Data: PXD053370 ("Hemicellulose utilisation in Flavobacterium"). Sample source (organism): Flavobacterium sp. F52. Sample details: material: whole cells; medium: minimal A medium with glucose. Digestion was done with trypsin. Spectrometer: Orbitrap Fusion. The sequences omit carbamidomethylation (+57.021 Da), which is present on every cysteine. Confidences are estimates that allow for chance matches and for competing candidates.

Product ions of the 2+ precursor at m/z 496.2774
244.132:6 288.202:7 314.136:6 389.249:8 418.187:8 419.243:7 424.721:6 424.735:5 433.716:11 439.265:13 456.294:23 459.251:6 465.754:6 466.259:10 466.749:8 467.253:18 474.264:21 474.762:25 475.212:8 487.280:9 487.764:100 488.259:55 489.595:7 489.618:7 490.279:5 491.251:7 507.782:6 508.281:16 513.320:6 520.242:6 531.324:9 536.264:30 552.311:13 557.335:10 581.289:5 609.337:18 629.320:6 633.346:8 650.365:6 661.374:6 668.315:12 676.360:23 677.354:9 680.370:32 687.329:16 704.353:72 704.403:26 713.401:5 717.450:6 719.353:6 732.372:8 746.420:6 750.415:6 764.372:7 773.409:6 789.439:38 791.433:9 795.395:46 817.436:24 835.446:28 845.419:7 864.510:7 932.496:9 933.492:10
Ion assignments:
mz,ion
288.202,y2
418.187,b3-NH3
439.265,y4-NH3
456.294,y4
487.764,parent-NH3^2
536.264,b4
557.335,y5
676.360,a6
687.329,b6-NH3
704.353,b6
704.403,y6
789.439,a7
817.436,b7
835.446,y7
Best match: RMFTPALR 99%
Monoisotopic mass: 990.5433 Da; Error: -3.1 ppm; Share of listed intensity explained: 44%; Protein: Cell shape-determining protein MreB (mreB, A0A1G5AZ94); Measured neutral mass: 990.540 Da; Order not shown by the fragments: P5-A6